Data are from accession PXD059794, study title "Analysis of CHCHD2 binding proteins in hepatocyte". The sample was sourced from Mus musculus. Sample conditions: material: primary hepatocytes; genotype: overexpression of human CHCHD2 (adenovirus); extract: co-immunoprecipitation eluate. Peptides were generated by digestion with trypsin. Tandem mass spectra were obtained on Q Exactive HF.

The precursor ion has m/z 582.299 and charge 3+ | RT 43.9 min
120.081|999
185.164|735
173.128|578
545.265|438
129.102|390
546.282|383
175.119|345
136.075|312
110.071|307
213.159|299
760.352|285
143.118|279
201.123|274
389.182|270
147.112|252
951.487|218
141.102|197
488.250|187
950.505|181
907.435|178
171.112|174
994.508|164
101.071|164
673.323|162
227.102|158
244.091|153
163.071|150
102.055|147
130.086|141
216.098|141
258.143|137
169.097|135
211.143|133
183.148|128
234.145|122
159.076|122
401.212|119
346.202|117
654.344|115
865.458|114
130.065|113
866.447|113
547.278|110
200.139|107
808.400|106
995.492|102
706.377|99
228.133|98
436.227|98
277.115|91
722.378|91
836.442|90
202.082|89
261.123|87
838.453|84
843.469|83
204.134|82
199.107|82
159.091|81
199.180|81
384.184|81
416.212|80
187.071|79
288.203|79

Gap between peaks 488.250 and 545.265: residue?
They sit 57.015 apart, and that matches glycine (G) (residue mass 57.021).

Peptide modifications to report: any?
No, there is none to report.

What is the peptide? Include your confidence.
VTNEPILAFSQGSPER
Match confidence: confident

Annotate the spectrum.
175.119 → y1
401.212 → y3
488.250 → y4
545.265 → y5
673.323 → y6
760.352 → y7
907.435 → y8
546.282 → y10++
201.123 → b2
654.344 → b6
838.453 → b8
384.184 → y3-NH3
173.128 → a2
101.071 → Q immonium
102.055 → E immonium
120.081 → F immonium

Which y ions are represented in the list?
y1, y3, y4, y5, y6, y7, y8 and y10.

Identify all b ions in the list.
b2, b6 and b8.